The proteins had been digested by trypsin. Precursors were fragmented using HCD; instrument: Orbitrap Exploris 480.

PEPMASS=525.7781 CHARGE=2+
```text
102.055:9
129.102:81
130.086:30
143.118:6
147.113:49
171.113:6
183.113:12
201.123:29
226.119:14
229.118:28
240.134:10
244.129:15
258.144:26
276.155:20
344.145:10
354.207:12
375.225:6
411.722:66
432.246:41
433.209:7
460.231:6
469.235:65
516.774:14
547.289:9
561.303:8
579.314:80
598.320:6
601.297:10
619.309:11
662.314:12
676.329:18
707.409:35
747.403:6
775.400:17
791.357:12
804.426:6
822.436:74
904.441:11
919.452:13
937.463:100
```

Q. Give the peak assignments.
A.
ion	m/z
y_1	147.113
y_2	276.155
y_3	375.225
y_4	432.246
y_5	579.314
y_6	707.409
y_6(2+)	354.207
y_7	822.436
y_7(2+)	411.722
y_8	937.463
y_8(2+)	469.235
b_2	229.118
b_3	344.145
b_5	619.309
b_6	676.329
b_7	775.400
b_8	904.441
y_1-H2O	129.102
y_1-NH3	130.086
y_2-H2O	258.144
y_5-H2O	561.303
y_7-H2O	804.426
y_8-H2O	919.452
y_8-H2O(2+)	460.231
b_5-H2O	601.297
a_2	201.123
a_7	747.403
precursor-H2O(2+)	516.774
DK internal	244.129
FGVE internal	433.209
immonium E	102.055

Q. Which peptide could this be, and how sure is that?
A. LDDKFGVEK 99%

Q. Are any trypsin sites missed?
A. 1 altogether: after K4.

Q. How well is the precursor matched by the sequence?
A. Against the calculated m/z of 525.7769, the error is +2.2 ppm.